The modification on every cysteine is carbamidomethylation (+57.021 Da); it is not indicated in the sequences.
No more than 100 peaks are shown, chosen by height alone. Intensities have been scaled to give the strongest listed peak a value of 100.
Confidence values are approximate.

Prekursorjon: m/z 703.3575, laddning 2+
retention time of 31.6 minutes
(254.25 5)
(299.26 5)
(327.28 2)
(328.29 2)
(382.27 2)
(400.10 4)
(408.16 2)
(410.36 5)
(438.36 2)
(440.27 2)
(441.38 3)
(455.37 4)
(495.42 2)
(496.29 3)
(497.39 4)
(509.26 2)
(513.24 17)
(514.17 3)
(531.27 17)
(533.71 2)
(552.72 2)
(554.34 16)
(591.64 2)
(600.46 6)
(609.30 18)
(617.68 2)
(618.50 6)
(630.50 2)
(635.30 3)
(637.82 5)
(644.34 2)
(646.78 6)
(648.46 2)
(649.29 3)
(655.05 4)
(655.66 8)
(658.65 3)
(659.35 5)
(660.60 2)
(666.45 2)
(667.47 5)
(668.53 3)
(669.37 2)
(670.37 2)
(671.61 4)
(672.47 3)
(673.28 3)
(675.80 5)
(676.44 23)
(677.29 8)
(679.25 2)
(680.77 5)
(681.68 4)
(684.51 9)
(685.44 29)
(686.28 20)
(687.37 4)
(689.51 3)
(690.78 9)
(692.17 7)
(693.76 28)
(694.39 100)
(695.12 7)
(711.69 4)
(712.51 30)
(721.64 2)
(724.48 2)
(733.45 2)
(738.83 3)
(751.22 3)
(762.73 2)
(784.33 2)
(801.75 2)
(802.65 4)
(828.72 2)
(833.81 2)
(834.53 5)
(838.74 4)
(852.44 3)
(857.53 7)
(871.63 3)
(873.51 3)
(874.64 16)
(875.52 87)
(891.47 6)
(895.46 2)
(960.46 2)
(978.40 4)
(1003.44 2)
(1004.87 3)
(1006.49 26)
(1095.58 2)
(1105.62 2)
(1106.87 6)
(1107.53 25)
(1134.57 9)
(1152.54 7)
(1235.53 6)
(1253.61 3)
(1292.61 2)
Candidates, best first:
1. IGQTMYGTGSGVTK[Label:13C(6)]	99%
Mods: a heavy SILAC label on K14; Precursor error: -0.7 ppm; Intensity explained: 42%; Bond coverage: 10 of 13; Organism: Mus musculus; Neutral mass: 1404.700 Da
Annotation: y9 875.52 | y8 712.51 | y10 1006.49 | y11 1107.53 | b6-H2O 676.44 | y12-H2O(2+) 609.30 | b5 531.27 | b5-H2O 513.24 | y6 554.34 | b12-H2O 1134.57 | b12 1152.54 | y9-H2O 857.53 | b9-H2O 891.47 | b3 299.26 | y2 254.25 | y4 410.36 | y5 497.39 | b10-H2O 978.40 | b8 852.44 | b13 1253.61 | y13 1292.61 | b4-H2O 382.27

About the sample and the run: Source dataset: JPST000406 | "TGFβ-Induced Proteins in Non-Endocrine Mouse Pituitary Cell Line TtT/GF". Source species: Mus musculus. The enzyme used for digestion was trypsin. Mass spectrometer used: LTQ Orbitrap. MS2 resolution: low (0.5 m/z tolerance).